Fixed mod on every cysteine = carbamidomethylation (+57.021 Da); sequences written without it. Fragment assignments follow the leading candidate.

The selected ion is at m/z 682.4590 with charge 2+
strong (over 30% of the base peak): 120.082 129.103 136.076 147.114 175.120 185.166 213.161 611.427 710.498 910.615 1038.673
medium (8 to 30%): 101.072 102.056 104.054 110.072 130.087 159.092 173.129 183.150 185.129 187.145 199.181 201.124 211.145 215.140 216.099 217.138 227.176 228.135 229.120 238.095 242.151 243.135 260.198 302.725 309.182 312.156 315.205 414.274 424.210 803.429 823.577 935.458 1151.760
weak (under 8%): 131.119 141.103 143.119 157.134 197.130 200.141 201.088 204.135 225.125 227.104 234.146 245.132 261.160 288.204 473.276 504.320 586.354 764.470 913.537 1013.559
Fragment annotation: {"175.120": "y1", "288.204": "y2", "611.427": "y5", "710.498": "y6", "823.577": "y7", "910.615": "y8", "1038.673": "y9", "1151.760": "y10", "213.161": "b2", "185.166": "a2", "101.072": "immonium Q"}
Possible sequences:
1) LVLQSLVPLLLR, 99%
Mods: none; Theoretical neutral mass: 1362.8963 Da; Mass error: +5.3 ppm; Intensity explained: 38%; Cleavages seen: 8 of 11; Measured neutral mass: 1362.903 Da; Order not shown by the fragments: L1-V2, P8-L10

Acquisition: This one is from Homo sapiens. Recorded for this sample: material: saliva; clinical group: healthy; fraction: 5. The proteins underwent trypsin digestion. Note that fragmentation was by HCD.